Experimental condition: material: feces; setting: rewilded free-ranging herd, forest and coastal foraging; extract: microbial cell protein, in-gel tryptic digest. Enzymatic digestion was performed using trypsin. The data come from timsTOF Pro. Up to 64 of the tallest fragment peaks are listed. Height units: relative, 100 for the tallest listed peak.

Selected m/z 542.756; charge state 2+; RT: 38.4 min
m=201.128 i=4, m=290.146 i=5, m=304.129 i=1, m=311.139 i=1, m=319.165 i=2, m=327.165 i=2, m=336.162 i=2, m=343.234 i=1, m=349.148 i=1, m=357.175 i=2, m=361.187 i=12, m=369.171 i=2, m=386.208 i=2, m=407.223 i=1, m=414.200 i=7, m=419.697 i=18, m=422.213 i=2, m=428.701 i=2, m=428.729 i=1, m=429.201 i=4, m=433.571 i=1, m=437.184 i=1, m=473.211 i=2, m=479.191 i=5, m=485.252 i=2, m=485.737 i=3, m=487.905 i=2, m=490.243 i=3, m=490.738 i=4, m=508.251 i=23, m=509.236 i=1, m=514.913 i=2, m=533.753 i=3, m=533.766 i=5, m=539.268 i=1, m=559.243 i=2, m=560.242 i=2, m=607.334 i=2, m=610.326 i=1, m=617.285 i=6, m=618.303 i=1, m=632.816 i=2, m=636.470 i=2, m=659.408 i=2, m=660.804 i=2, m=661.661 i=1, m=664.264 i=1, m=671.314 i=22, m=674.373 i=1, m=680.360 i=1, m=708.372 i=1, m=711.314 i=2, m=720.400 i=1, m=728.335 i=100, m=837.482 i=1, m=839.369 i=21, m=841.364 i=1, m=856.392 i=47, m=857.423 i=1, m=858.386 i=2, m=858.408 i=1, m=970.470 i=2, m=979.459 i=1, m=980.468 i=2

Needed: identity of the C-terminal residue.
Arginine, R.

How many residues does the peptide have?
Its length is 9 residues.

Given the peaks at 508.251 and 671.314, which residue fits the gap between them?
The spacing comes out at 163.063. That corresponds to tyrosine (Y), residue mass 163.063.

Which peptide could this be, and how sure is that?
1. DLQGYFADR: 0.99

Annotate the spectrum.
y_2 290.146; internal YF 311.139; y_5^2 336.162; internal QGY 349.148; b_3 357.175; y_3 361.187; b_4 414.200; y_7-18^2 419.697; y_7^2 428.701; y_8^2 485.252; y_4-18 490.243; y_4 508.251; parent-18^2 533.753; b_5-18 559.243; b_5-17 560.242; y_5 671.314; y_6-17 711.314; y_6 728.335; y_7-17 839.369; y_7 856.392

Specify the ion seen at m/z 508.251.
m/z 508.251 is labelled y_4, which refers to the last 4 residues (FADR), charge 1+.

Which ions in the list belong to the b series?
b3 and b4.